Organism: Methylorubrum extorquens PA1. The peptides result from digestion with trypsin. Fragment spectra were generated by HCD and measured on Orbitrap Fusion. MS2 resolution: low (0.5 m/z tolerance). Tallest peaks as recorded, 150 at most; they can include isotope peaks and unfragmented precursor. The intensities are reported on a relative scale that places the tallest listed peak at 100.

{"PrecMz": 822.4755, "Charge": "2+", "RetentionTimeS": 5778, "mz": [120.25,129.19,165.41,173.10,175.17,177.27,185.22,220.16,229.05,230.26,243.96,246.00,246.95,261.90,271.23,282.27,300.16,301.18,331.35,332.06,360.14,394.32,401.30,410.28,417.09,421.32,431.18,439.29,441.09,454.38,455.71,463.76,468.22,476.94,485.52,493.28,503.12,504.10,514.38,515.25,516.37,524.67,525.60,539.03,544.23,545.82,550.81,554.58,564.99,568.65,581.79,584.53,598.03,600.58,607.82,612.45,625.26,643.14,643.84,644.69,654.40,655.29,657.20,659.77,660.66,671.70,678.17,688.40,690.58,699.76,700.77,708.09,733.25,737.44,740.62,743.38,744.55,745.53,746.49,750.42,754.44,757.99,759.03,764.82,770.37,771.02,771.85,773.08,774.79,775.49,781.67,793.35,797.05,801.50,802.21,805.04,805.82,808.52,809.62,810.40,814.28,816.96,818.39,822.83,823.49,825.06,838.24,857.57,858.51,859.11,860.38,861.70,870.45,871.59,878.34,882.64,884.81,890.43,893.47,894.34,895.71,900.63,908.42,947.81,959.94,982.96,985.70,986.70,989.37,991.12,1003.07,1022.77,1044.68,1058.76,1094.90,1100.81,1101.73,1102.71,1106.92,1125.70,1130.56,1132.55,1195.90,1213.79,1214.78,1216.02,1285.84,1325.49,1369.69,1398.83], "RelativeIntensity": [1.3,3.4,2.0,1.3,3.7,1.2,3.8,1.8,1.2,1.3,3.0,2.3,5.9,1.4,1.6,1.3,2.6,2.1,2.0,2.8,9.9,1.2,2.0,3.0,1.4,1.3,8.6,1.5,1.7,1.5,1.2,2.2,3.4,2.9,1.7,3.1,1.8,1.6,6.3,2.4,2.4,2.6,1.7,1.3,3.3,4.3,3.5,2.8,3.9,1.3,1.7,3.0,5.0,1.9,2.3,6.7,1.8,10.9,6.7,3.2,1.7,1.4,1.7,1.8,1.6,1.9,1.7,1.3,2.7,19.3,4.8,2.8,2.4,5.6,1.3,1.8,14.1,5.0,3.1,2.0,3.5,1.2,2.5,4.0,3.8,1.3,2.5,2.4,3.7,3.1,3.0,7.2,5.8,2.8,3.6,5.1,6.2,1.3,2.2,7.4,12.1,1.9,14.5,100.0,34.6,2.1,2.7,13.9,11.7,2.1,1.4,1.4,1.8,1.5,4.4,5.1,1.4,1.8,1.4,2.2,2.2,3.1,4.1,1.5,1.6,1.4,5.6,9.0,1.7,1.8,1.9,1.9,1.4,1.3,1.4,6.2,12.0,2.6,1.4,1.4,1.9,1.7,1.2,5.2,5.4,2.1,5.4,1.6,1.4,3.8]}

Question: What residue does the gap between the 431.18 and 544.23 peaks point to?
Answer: gap=113.05; residue=leucine or isoleucine (L/I); residue mass=113.08

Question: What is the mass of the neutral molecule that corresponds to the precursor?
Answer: Applying (m/z − 1.00728) × 2 yields 1642.936 Da.

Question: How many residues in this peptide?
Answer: A total of 14 residues.

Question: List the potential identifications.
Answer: MDIALDKITEIILR (prob. 99%)

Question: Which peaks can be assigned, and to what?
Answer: 175.17 is y(1) | 401.30 is y(3) | 514.38 is y(4) | 744.55 is y(6) | 857.57 is y(7) | 985.70 is y(8) | 1100.81 is y(9) | 1213.79 is y(10) | 699.76 is y(12)^2 | 246.95 is b(2) | 360.14 is b(3) | 431.18 is b(4) | 544.23 is b(5) | 900.63 is b(8) | 1130.56 is b(10) | 271.23 is y(2)-NH3 | 1195.90 is y(10)-H2O | 229.05 is b(2)-H2O | 770.37 is b(7)-NH3 | 332.06 is a(3) | 643.14 is y(11)^2 or y(5) | 814.28 is prec-NH3^2 | 515.25 is y(4) 13C | 745.53 is y(6) 13C

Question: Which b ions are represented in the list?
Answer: b2, b3, b4, b5, b8 and b10.